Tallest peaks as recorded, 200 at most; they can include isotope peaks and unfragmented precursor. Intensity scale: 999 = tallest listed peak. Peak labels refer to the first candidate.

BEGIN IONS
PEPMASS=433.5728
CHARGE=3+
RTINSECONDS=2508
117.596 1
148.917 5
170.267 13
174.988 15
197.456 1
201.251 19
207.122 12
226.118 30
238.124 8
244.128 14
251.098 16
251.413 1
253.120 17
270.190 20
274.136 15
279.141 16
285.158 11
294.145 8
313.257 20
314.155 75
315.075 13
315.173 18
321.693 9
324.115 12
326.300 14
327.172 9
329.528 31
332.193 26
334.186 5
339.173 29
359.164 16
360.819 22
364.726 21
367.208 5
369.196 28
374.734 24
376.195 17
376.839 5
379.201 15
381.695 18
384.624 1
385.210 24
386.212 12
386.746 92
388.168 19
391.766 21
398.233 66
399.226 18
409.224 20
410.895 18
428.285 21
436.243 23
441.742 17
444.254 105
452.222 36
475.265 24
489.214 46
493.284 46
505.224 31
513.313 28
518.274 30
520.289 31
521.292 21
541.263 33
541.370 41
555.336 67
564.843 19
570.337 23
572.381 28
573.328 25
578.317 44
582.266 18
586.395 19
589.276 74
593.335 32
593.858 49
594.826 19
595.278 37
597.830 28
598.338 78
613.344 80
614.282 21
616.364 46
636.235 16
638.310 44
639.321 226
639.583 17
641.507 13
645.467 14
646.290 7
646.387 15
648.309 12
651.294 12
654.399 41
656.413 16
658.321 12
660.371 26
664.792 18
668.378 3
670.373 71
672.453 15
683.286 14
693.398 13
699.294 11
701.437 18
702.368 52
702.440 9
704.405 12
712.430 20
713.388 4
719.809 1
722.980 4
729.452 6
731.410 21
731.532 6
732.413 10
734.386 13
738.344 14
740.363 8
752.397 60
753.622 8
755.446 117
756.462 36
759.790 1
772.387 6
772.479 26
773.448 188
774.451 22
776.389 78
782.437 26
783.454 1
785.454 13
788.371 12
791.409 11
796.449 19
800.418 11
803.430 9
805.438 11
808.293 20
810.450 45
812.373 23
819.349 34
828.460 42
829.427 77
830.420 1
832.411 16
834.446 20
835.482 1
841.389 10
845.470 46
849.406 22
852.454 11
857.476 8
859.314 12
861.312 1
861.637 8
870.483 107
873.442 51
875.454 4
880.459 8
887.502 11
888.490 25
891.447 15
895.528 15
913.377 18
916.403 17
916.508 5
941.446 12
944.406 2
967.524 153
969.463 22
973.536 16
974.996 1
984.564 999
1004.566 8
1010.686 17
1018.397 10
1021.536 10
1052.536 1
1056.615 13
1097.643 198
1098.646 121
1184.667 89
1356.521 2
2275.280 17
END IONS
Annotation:
772.479 → y6
386.746 → y6++
887.502 → y7
444.254 → y7++
984.564 → y8
1097.643 → y9
1184.667 → y10
555.336 → y4-NH3
654.399 → y5-NH3
755.446 → y6-NH3
870.483 → y7-NH3
967.524 → y8-NH3
541.263 → PDTVQ internal
1098.646 → y9 M+1
Putative peptide: NSLPDTVQIRR
Probability: 0.99
Molecular formula: C54H95N19O18
Calculated mass: 1297.7102 Da
Error: -10.5 ppm
Bond coverage: 5 of 10

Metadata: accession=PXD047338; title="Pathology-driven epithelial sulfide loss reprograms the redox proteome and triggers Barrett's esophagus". The sample was taken from Homo sapiens. Recorded for this sample: material: esophageal biopsy. For digestion, trypsin was used. MS instrument: timsTOF Pro 2.